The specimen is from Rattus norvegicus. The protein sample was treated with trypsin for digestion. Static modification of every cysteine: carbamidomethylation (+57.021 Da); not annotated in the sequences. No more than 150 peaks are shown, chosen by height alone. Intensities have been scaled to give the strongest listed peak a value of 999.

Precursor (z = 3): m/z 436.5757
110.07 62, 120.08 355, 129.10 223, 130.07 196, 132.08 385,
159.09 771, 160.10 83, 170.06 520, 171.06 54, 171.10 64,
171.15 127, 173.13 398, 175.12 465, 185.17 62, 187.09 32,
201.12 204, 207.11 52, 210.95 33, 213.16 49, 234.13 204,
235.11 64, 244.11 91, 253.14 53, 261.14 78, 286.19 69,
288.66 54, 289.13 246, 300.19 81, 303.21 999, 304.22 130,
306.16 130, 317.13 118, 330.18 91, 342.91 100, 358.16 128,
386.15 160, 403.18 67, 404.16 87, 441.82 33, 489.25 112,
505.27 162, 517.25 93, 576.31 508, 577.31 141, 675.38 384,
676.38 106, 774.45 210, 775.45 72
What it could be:
  WFSIVVASDKR, probability 0.99
Modifications: none | Elemental formula: C61H94N16O16 | Mass error: +1.5 ppm | Share of listed intensity explained: 64% | Backbone bonds with an ion: 6 of 10 | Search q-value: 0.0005 | Termini: one end was not made by the enzyme
Peak labels: 175.12 = y_1, 303.21 = y_2, 505.27 = y_4, 253.14 = y_4++, 576.31 = y_5, 288.66 = y_5++, 675.38 = y_6, 774.45 = y_7, 286.19 = y_2-NH3, 403.18 = b_3-H2O, 306.16 = a_2, 173.13 = int. SI-CO, 185.17 = int. IV-CO, 201.12 = int. SI, 207.11 = int. FS-CO, 213.16 = int. IV, 235.11 = int. FS, 300.19 = int. SIV, 120.08 = immonium F, 159.09 = immonium W, 160.10 = immonium W M+1, 304.22 = y_2 M+1, 577.31 = y_5 M+1, 676.38 = y_6 M+1, 775.45 = y_7 M+1